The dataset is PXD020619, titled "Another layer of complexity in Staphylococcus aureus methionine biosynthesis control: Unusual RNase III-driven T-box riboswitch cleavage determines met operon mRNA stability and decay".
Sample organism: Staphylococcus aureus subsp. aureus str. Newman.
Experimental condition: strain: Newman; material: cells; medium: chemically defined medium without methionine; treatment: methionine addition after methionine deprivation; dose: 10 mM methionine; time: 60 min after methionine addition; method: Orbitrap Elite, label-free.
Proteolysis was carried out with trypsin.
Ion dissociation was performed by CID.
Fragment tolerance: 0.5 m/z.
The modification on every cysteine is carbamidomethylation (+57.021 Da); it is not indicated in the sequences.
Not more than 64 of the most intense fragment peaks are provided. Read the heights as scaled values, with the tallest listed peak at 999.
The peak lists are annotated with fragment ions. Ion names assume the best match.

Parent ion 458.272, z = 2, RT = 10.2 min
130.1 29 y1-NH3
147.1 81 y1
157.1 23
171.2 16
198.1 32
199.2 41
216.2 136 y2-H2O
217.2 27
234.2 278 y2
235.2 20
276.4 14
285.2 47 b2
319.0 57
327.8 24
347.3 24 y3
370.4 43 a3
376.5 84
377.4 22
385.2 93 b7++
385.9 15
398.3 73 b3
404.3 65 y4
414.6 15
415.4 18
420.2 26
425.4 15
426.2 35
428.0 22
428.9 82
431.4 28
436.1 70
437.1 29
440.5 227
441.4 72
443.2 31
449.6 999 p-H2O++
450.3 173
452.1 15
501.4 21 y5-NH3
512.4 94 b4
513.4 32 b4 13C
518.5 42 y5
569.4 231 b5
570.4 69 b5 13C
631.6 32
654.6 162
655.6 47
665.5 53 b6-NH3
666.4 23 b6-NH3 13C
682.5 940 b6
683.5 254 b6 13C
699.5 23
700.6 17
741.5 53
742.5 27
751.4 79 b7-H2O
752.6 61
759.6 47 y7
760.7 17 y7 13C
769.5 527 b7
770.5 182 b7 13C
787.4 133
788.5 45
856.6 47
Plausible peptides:
#1 RQINGLSK (confidence 0.99)
Mods: none
Backbone bonds with an ion: 7 of 7